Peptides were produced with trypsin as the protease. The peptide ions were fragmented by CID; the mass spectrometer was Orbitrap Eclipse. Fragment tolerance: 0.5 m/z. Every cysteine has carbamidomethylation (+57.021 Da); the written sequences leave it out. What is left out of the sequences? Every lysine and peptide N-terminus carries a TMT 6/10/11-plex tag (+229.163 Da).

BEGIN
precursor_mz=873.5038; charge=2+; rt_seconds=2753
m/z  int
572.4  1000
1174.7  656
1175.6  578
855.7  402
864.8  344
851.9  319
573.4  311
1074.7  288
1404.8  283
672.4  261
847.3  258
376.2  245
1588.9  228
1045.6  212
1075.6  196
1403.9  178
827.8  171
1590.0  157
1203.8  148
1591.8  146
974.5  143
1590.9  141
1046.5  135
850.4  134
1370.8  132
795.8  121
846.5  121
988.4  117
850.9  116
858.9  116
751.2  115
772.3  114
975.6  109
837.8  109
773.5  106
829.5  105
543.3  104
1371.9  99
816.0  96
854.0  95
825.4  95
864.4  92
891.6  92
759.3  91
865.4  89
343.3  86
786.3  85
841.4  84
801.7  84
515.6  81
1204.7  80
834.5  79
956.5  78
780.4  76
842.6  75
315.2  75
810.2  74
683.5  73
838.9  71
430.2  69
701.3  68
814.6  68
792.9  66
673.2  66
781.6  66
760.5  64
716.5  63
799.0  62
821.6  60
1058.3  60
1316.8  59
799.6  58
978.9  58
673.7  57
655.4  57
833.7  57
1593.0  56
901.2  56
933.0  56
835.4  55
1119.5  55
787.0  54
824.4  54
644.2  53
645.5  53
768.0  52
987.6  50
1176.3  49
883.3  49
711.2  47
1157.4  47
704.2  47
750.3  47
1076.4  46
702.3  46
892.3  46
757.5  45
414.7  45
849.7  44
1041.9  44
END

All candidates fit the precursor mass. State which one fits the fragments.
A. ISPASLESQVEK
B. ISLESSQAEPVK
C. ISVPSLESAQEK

B, sequence ISLESSQAEPVK. Matched b and y ion counts: 8 for A, 20 for B and 8 for C.

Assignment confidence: 99%
Peak identities: 315.2 = a1+ | 343.3 = b1+ | 376.2 = y1+ | 430.2 = b2+ | 515.6 = a3+ | 543.3 = b3+ | 572.4 = y3+ | 573.4 = y3+ M+1 | 672.4 = b4+ | 683.5 = y4-H2O+ | 701.3 = y4+ | 759.3 = b5+ | 772.3 = y5+ | 846.5 = b6+ | 864.8 = parent-H2O++ | 956.5 = b7-H2O+ | 974.5 = b7+ | 975.6 = b7+ M+1 | 987.6 = y7+ | 1045.6 = b8+ | 1046.5 = b8+ M+1 | 1074.7 = y8+ | 1075.6 = y8+ M+1 | 1174.7 = b9+ | 1175.6 = b9+ M+1 | 1203.8 = y9+ | 1204.7 = y9+ M+1 | 1316.8 = y10+ | 1370.8 = b11+ | 1371.9 = b11+ M+1 | 1403.9 = y11+